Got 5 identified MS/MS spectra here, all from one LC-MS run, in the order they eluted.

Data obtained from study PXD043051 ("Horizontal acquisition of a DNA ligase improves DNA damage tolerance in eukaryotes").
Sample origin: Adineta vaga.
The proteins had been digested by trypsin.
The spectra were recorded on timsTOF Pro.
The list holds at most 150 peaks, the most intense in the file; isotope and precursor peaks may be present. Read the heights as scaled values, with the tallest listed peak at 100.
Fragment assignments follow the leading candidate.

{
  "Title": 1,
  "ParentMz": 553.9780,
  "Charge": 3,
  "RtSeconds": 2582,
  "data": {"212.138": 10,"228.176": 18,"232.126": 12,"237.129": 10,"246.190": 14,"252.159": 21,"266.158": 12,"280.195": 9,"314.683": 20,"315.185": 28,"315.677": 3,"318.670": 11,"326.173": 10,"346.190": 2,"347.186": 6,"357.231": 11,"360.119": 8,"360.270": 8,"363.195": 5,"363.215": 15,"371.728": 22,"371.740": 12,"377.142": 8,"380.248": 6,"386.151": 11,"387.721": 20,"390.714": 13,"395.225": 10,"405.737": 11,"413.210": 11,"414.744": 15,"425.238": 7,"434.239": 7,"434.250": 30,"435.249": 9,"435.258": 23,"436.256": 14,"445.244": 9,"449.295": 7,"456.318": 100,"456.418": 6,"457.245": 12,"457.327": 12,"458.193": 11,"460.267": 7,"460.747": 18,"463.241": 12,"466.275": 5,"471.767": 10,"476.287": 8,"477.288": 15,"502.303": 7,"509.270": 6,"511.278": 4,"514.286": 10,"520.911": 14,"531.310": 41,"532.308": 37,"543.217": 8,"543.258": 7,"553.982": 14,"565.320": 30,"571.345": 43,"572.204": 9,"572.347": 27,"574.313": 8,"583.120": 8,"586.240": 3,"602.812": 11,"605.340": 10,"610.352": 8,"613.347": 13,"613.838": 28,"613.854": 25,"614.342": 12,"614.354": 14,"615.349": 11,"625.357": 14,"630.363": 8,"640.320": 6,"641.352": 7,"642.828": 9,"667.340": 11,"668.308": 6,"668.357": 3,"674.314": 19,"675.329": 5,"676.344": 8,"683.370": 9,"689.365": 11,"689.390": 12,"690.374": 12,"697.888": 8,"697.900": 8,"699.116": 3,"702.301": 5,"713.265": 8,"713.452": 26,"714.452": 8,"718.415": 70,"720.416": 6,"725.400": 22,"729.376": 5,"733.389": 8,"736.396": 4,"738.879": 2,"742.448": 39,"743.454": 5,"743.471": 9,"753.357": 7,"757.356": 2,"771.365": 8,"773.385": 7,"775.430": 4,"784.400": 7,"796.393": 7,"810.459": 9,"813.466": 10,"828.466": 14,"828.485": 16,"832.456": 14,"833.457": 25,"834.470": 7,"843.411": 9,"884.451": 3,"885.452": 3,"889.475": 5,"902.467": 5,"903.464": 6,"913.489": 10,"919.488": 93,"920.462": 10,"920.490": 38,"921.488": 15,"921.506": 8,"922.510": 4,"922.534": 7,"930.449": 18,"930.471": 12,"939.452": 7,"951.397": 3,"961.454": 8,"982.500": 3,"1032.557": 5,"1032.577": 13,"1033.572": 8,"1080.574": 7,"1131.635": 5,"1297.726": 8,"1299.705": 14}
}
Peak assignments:
- y4, 456.318
- y5 +D, 571.345
- y6 +F, 718.415
- y7 +N, 832.456
- y8 +S, 919.488
- y9 +I, 1032.577
- y10(2+) +P, 565.320
- y11(2+) +P, 613.838
- y12 +A, 1297.726
- y13(2+) +P, 697.888
- y14(3+) +H, 511.278
- b2 +KH, 266.158
- b3 +P, 363.215
- b4 +A, 434.250
- b5 +P, 531.310
- b6(2+) +P, 314.683
- b8 +IS, 828.466
- b8(2+), 414.744
- b9(2+) +N, 471.767
- b11(2+) +FD, 602.812
- y8-17, 902.467
- y11-17(2+), 605.340
- y13-17(2+), 689.365
- b3-17, 346.190
- b5-17, 514.286
- b6-18, 610.352
- b8-18, 810.459
- b8-18(2+), 405.737
- b9-17(2+), 463.241
- b12-17(2+), 642.828
- precursor(3+), 553.982
- internal-DPL, 326.173
- internal-DPLV, 425.238
- internal-PAPPI, 476.287
- internal-PPISN, 509.270
- internal-PISNFD, 674.314
- y5 13C, 572.347
- y11(2+) 13C, 614.342
- y8 13C, 920.490
- y8 13C2, 921.488
- y9 13C, 1033.572
Shortlist:
1. KHPAPPISNFDPLVK [0.99]

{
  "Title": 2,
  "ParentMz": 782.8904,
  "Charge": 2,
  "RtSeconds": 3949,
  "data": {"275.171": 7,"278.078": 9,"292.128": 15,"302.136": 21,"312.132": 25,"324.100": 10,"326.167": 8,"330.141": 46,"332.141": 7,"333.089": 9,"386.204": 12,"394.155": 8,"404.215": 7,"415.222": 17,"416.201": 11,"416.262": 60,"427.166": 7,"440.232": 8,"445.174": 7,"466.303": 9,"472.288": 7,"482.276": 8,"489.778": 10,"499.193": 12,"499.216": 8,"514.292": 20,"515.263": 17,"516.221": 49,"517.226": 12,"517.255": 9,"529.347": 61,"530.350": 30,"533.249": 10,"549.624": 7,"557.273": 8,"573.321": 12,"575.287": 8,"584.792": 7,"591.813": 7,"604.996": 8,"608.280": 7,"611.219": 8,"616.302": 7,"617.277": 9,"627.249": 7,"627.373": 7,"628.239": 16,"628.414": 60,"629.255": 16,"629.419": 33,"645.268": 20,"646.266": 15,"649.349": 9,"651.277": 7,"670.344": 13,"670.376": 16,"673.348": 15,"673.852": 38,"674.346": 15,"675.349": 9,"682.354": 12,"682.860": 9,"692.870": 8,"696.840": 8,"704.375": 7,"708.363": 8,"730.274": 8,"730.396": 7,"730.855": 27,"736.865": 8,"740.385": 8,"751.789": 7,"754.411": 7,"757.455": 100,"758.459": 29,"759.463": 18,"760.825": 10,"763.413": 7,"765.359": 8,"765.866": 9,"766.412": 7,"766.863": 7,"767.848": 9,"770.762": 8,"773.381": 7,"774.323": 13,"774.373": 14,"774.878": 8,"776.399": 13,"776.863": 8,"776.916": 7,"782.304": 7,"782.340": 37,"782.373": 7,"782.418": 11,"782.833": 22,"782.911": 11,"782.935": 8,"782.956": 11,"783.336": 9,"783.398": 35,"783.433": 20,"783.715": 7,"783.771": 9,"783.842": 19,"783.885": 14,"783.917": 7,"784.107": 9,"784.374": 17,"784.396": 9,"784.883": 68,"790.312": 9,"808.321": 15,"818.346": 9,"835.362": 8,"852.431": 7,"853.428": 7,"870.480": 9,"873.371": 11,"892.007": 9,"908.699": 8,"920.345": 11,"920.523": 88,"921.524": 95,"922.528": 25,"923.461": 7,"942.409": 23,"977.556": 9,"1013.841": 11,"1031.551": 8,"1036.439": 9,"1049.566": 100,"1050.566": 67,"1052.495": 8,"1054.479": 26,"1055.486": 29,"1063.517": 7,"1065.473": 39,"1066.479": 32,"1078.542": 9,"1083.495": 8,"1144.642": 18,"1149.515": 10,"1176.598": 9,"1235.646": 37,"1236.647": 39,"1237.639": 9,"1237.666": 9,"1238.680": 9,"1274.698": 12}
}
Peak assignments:
- y3 +LQR, 416.262
- y4 +L, 529.347
- y5 +V, 628.414
- y6 +E, 757.455
- y7 +Y, 920.523
- y8 +E, 1049.566
- y9 +W, 1235.646
- y10(2+) +Q, 682.354
- b3 +NSQ, 330.141
- b4 +W, 516.221
- b5 +E, 645.268
- b6 +Y, 808.321
- b8 +EV, 1036.439
- b9 +L, 1149.515
- y8-18, 1031.551
- y10-18(2+), 673.348
- b3-18, 312.132
- b4-17, 499.193
- b5-18, 627.249
- b5-17, 628.239
- b6-18, 790.312
- b7-17, 920.345
- precursor-17(2+), 774.373
- b4 13C, 517.226
- y4 13C, 530.350
- y5 13C, 629.419
- b5 13C, 646.266
- y10(2+) 13C, 682.860
- y6 13C, 758.459
- y6 13C2, 759.463
- precursor-17(2+) 13C, 774.878
- y7 13C, 921.524
- y7 13C2, 922.528
- y8 13C, 1050.566
- y9 13C, 1236.647
Shortlist:
1. NSQWEYEVLLQR [0.99]

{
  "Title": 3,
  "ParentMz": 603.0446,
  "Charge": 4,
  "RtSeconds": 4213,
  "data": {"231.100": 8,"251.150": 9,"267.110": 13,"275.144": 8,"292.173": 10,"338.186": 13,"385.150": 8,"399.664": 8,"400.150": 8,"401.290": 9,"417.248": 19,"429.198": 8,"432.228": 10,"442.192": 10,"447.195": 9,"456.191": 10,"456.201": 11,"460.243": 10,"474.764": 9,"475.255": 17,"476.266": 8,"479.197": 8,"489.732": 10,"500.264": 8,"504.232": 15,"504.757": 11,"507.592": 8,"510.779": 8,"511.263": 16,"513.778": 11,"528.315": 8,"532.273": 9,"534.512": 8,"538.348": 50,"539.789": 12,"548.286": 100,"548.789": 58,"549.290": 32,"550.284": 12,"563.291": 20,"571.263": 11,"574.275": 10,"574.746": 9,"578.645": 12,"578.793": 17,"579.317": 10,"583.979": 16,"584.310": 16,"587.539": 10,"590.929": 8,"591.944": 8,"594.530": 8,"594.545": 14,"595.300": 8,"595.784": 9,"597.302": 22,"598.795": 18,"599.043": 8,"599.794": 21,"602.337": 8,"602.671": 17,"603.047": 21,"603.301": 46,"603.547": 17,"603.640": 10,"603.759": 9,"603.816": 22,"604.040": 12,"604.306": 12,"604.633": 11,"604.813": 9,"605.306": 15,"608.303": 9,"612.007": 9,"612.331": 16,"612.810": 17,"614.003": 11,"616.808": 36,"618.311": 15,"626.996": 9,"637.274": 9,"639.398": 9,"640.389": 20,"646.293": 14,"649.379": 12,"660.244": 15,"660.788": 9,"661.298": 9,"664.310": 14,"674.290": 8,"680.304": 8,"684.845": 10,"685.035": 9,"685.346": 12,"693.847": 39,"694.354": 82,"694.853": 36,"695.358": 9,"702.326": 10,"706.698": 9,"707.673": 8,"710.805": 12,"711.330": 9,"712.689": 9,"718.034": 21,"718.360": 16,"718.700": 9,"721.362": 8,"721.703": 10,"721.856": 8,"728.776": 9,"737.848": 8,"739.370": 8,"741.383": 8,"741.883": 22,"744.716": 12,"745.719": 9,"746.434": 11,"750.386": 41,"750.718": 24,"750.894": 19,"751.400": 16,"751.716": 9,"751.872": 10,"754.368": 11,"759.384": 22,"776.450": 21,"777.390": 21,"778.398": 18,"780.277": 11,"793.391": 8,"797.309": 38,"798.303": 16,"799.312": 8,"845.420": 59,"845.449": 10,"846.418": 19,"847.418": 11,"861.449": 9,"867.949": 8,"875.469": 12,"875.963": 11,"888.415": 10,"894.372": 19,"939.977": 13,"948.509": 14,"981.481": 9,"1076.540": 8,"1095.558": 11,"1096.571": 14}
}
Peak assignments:
- y3 +LIR, 401.290
- y4 +H, 538.348
- y5 +T, 639.398
- y6 +H, 776.450
- y8 +GD, 948.509
- y8(2+), 474.764
- y9 +F, 1095.558
- y9(2+), 548.286
- y10(2+) +Q, 612.331
- y11(2+) +Y, 693.847
- y12(2+) +I, 750.386
- y14(2+) +HI, 875.469
- y14(3+), 583.979
- y15(2+) +E, 939.977
- y15(3+), 626.996
- y17(2+) +SW, 1076.540
- y17(3+), 718.034
- b5, 660.244
- b6 +H, 797.309
- b14(3+), 590.929
- y11-18(2+), 684.845
- y11-17(2+), 685.346
- y12-18(2+), 741.383
- y12-17(2+), 741.883
- precursor-17(4+), 598.795
- precursor(4+), 603.047
- internal-PSWEH, 637.274
- y9(2+) 13C, 548.789
- y9(2+) 13C2, 549.290
- y14(3+) 13C, 584.310
- precursor-17(4+) 13C, 599.043
- precursor(4+) 13C, 603.301
- precursor(4+) 13C2, 603.547
- y12(2+) 13C, 750.894
- y12(2+) 13C2, 751.400
- y9 13C, 1096.571
Shortlist:
1. C(cam)PSWEHIIYQFGDHTHLIR [0.99]

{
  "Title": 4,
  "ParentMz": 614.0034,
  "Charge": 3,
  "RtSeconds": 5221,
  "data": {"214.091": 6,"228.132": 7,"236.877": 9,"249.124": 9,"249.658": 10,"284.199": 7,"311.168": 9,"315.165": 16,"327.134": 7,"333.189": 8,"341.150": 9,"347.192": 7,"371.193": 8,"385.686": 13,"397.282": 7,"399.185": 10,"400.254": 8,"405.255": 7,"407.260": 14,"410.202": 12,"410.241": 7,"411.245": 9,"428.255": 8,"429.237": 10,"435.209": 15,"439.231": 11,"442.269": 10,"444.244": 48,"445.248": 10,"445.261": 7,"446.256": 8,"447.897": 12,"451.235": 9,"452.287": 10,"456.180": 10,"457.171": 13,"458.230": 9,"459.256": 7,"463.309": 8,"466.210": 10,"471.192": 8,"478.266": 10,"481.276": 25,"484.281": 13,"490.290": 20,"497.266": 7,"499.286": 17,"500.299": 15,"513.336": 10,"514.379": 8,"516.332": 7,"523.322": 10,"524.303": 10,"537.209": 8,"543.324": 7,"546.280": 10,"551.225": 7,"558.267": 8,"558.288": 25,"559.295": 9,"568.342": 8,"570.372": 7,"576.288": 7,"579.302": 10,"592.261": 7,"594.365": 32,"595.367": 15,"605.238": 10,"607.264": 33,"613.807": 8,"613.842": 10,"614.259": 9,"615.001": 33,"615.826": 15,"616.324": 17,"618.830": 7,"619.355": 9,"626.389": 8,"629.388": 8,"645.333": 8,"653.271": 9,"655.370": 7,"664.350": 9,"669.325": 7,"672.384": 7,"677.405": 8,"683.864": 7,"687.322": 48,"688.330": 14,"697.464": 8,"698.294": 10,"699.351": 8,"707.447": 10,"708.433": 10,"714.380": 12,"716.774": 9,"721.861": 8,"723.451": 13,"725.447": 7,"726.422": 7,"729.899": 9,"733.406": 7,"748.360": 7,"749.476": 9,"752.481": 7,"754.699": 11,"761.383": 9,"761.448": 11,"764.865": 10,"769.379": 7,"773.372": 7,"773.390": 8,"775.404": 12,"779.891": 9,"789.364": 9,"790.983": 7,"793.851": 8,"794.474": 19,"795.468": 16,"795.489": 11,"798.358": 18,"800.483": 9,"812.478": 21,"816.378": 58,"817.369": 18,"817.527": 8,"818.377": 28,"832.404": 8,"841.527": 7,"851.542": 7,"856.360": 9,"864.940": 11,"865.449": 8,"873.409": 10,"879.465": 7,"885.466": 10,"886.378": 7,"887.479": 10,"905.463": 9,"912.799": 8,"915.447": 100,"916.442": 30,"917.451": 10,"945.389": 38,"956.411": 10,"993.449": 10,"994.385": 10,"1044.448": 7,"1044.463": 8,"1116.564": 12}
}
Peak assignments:
- y3 +EAK, 347.192
- y4 +P, 444.244
- y5 +N, 558.288
- y6 +E, 687.322
- y7 +E, 816.378
- y8 +V, 915.447
- y8(2+), 458.230
- b3 +AIV, 284.199
- b5 +NT, 499.286
- b7 +II, 725.447
- b8 +S, 812.478
- y6-18, 669.325
- y7-18, 798.358
- b5-18, 481.276
- b6-18, 594.365
- b7-18, 707.447
- b7-17, 708.433
- b8-18, 794.474
- a7, 697.464
- internal-VNT, 315.165
- internal-SIVE, 429.237
- y4 13C, 445.248
- y5 13C, 559.295
- b6-18 13C, 595.367
- y6 13C, 688.330
- y8 13C, 916.442
- y8 13C2, 917.451
Shortlist:
1. AIVNTIISIVEENPEAK [0.90]

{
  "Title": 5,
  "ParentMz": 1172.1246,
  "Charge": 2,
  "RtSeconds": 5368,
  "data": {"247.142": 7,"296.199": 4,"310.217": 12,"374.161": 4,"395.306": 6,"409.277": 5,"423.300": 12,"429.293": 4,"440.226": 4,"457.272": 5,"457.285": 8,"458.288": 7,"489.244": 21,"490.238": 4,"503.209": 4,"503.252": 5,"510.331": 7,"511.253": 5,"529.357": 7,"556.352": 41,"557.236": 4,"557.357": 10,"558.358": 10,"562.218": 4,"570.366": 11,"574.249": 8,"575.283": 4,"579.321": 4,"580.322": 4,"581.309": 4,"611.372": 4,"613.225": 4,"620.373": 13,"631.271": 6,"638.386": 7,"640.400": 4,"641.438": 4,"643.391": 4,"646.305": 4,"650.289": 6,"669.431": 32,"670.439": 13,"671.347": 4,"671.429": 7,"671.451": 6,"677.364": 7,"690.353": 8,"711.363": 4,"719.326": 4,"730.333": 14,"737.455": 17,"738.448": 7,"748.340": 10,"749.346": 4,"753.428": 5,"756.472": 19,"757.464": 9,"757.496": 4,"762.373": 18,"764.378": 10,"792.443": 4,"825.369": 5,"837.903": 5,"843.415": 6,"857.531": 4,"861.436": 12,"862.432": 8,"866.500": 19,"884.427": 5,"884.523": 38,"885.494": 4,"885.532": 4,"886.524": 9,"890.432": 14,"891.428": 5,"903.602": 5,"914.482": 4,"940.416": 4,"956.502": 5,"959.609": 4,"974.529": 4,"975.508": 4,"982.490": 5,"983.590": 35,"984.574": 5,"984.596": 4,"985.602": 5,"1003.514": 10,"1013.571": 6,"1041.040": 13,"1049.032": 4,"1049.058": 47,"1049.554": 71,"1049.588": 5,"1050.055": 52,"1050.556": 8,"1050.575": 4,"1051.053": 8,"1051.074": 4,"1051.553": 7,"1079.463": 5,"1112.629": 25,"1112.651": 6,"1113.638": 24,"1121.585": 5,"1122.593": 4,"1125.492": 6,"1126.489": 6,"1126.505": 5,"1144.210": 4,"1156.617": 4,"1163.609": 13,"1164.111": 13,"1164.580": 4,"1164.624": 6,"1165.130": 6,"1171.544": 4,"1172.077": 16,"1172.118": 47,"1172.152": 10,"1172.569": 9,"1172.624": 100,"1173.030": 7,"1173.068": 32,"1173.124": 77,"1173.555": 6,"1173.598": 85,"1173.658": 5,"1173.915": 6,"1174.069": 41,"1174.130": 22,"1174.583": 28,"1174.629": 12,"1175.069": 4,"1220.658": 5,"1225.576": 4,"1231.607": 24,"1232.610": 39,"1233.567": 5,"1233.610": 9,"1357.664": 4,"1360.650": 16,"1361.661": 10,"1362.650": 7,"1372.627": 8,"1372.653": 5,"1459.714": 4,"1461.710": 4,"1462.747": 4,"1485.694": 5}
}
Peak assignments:
- y4, 489.244
- y7 +SSV, 762.373
- y8 +Q, 890.432
- y9 +L, 1003.514
- y11 +PM, 1231.607
- y12 +E, 1360.650
- y13 +V, 1459.714
- y19(2+), 1049.058
- b2 +FV, 247.142
- b8, 884.523
- b9 +V, 983.590
- b10 +E, 1112.629
- b7-18, 738.448
- precursor-17(2+), 1163.609
- precursor(2+), 1172.118
- internal-P(ox)LVIA, 510.331
- internal-P(ox)LVIAQ, 638.386
- b8 13C, 885.532
- y8 13C, 891.428
- b9 13C, 984.596
- b9 13C2, 985.602
- y19(2+) 13C, 1049.554
- y19(2+) 13C2, 1050.055
- y19(2+) 13C3, 1050.556
- b10 13C, 1113.638
- precursor-17(2+) 13C, 1164.111
- precursor(2+) 13C, 1172.624
- precursor(2+) 13C2, 1173.124
- y12 13C, 1361.661
Shortlist:
1. FVP(ox)LVIAQVEPMLQSSVANER [0.90]